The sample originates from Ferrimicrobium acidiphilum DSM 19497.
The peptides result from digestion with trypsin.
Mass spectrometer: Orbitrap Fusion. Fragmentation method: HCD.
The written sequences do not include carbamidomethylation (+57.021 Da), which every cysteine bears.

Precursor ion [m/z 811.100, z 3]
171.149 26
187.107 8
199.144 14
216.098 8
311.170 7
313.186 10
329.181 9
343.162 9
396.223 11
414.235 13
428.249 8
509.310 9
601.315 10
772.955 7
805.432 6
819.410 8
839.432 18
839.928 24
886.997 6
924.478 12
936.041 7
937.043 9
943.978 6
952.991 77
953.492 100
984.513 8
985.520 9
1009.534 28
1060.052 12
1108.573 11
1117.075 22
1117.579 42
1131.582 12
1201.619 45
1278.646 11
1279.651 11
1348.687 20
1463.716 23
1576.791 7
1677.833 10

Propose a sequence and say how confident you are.
VVNTLGGITIDFPTALKDHYSGL - 0.99

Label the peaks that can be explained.
171.149 = a(2), 199.144 = b(2), 216.098 = int. NT, 311.170 = int. NTL-H2O, 313.186 = b(3), 329.181 = int. NTL, 396.223 = b(4)-H2O, 414.235 = b(4), 428.249 = int. VNTL, 509.310 = b(5)-H2O, 601.315 = y(11)^2, 805.432 = prec-NH3^3, 839.432 = y(15)^2, 839.928 = y(15)^2 M+1, 924.478 = y(17)^2, 943.978 = y(18)-H2O^2, 952.991 = y(18)^2, 953.492 = y(18)^2 M+1, 985.520 = y(9)-H2O, 1009.534 = y(19)^2, 1060.052 = y(20)^2, 1108.573 = y(21)-NH3^2, 1117.075 = y(21)^2, 1117.579 = y(21)^2 M+1, 1201.619 = y(11), 1348.687 = y(12), 1463.716 = y(13), 1576.791 = y(14), 1677.833 = y(15)